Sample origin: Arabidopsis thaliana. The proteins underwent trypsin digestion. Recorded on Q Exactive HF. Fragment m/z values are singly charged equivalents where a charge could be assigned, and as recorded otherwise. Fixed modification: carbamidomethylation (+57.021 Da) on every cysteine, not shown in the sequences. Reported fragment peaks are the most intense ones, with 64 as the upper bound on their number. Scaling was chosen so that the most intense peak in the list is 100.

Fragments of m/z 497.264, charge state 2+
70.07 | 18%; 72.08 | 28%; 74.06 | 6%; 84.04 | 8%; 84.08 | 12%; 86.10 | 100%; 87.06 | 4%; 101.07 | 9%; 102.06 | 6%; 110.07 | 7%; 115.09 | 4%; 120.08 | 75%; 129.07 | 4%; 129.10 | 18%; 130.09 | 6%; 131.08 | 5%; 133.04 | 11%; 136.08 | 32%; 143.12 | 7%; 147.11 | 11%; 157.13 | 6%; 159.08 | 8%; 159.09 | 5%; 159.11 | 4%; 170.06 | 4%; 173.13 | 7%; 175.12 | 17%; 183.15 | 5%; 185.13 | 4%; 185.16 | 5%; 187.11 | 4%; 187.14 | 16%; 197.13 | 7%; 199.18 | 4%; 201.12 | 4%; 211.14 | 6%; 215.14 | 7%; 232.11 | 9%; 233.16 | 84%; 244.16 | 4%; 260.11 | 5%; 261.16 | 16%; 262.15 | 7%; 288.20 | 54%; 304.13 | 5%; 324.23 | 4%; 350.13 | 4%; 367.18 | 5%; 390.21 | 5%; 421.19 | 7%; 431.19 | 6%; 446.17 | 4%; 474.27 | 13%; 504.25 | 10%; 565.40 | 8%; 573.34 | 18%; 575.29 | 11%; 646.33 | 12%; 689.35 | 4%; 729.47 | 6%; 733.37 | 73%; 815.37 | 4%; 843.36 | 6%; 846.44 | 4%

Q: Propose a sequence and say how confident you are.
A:
- FICVADLR [99%]

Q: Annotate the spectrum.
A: 175.12 is y1, 288.20 is y2, 474.27 is y4, 573.34 is y5, 733.37 is y6, 367.18 is y6 2+, 846.44 is y7, 261.16 is b2, 421.19 is b3, 233.16 is a2, 232.11 is int. CV-CO, 260.11 is int. CV, 446.17 is int. CVAD, 72.08 is imm(V), 86.10 is imm(L/I), 120.08 is imm(F), 133.04 is imm(C(cam))

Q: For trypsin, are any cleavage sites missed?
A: It has none.

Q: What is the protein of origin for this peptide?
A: Pre-mRNA-processing-splicing factor 8A (PRP8A, Q9SSD2), residues 2138 to 2145 (shared; other genes: 2).